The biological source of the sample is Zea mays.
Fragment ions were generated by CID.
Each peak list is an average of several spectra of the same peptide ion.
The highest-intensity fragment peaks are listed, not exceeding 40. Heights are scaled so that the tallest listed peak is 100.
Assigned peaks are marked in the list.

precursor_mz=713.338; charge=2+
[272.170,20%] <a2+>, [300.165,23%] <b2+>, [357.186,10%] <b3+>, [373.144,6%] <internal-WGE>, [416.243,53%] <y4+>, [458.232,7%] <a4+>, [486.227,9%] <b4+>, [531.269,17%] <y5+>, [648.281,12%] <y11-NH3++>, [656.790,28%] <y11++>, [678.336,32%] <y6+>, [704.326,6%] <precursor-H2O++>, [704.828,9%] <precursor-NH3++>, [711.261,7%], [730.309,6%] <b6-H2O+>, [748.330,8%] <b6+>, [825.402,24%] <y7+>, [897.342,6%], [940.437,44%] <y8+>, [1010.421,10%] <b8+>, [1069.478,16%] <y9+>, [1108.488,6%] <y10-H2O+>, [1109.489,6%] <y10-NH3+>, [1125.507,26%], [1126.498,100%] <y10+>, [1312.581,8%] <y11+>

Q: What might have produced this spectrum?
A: LWGEN[+0.9840]FFDPATK
Conf.: 99%
Alternatives: none

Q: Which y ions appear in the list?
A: y4, y5, y6, y7, y8, y9, y10 and y11.